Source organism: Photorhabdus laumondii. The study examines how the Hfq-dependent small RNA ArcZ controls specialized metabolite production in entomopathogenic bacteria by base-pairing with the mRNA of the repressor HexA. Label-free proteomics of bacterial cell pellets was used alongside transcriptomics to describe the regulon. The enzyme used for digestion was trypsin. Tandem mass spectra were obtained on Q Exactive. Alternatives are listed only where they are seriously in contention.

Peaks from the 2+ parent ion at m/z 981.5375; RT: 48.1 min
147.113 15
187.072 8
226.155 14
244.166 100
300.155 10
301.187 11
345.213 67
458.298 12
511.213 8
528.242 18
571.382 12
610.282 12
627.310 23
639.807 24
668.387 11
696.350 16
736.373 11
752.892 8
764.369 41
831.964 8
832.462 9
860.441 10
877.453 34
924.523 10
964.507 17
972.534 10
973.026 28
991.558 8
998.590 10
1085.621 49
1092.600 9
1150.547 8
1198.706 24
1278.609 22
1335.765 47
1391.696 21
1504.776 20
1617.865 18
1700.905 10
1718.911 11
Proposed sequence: DALNNVHISGEQILITPK
P(correct): 99%
Theoretical neutral mass: 1961.0582 Da | Precursor error: +1.1 ppm | Explained intensity: 92% | Backbone bonds with an ion: 14 of 17 | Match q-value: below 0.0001 | Protein: Phospho-2-dehydro-3-deoxyheptonate aldolase (GPY51_15395, A0A6L9JTS9) | Precursor neutral mass: 1961.060 Da | Order taken from the database: D1-A2, G10-E11
Assigned peaks: y1 147.113 | y2 244.166 | y3 345.213 | y4 458.298 | y5 571.382 | y9 998.590 | y10 1085.621 | y11 1198.706 | y12 1335.765 | y12++ 668.387 | y15++ 831.964 | b2 187.072 | b3 300.155 | b5 528.242 | b6 627.310 | b7 764.369 | b8 877.453 | b11 1150.547 | b12 1278.609 | b12++ 639.807 | b13 1391.696 | b13++ 696.350 | b14 1504.776 | b14++ 752.892 | b15 1617.865 | b16 1718.911 | y2-H2O 226.155 | b5-NH3 511.213 | b6-NH3 610.282 | b16-H2O 1700.905 | a7 736.373 | precursor-H2O++ 972.534 | precursor-NH3++ 973.026 | y15++ M+1 832.462